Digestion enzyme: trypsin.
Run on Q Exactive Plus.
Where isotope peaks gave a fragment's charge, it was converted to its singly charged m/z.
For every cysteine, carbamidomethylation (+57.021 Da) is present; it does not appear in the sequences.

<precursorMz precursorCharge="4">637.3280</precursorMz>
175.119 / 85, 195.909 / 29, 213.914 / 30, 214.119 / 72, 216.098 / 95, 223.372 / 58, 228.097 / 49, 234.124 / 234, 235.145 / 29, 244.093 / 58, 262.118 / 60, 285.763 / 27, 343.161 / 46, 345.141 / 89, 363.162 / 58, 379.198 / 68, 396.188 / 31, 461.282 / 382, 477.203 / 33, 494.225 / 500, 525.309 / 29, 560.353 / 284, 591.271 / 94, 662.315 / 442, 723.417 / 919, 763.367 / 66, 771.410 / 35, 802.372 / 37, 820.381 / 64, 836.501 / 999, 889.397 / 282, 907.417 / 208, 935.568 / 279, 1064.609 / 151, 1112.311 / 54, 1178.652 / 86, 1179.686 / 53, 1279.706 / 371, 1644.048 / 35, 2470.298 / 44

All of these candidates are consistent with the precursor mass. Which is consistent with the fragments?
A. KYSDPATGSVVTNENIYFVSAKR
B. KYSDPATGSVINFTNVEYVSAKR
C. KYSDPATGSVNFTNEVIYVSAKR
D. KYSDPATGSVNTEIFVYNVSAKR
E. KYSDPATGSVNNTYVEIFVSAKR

C, which is KYSDPATGSVNFTNEVIYVSAKR.

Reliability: high
Peaks accounted for: y7+ (836.501), y6+ (723.417), b4+ (494.225), b6+ (662.315), y4+ (461.282), y11+ (1279.706), y5+ (560.353), y8+ (935.568), NF-CO internal (234.124), b9+ (907.417), y9+ (1064.609), TN internal (216.098), TNE internal (345.141), y10+ (1178.652), y1+ (175.119), VN internal (214.119), b3+ (379.198), b7+ (763.367), b8+ (820.381), NF internal (262.118), NE internal (244.093), NEV internal (343.161), b8-H2O+ (802.372), b4-NH3+ (477.203)